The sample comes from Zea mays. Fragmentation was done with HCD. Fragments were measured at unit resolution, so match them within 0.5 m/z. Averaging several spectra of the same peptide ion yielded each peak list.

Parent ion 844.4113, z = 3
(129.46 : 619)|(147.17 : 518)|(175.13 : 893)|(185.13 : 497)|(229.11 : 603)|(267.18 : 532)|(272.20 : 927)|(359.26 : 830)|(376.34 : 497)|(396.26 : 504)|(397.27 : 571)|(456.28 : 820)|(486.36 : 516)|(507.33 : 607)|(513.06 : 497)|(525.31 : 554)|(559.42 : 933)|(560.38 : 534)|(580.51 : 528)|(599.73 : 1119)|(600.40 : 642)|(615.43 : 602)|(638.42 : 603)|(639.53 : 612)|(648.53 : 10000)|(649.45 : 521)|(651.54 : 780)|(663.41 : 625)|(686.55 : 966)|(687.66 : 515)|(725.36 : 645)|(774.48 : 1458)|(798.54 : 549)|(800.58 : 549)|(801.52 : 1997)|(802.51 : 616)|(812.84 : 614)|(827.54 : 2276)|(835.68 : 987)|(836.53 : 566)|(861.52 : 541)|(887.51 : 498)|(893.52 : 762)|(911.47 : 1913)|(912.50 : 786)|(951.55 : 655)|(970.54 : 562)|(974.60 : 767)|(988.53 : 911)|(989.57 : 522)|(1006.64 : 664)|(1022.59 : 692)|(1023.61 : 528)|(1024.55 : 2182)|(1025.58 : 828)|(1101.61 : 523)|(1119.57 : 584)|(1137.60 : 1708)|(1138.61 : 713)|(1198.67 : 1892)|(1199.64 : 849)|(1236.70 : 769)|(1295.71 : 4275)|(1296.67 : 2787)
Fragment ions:
ion	m/z
y1	175.13
y5	663.41
y7	887.51
y8	988.53
y9	1101.61
y10	1198.67
y10(2+)	599.73
y11	1295.71
y11(2+)	648.53
y21(3+)	801.52
b2	267.18
b3	396.26
b4	525.31
b5	638.42
b6	725.36
b8	911.47
b8(2+)	456.28
b9	1024.55
b10	1137.60
b11	1236.70
y8-18	970.54
b4-18	507.33
b8-18	893.52
b10-18	1119.57
b8 13C	912.50
y8 13C	989.57
b9 13C	1025.58
b10 13C	1138.61
y10 13C	1199.64
y11 13C	1296.67
Putative peptide: EHEELSGELLVPPITSHQEAC(cam)R
Conf.: very strong, 99%
Other candidates: none close
Elemental formula: C107H171N31O38S
Monoisotopic mass: 2530.2122 Da
Intensity explained: 63%
Bond coverage: 16 of 21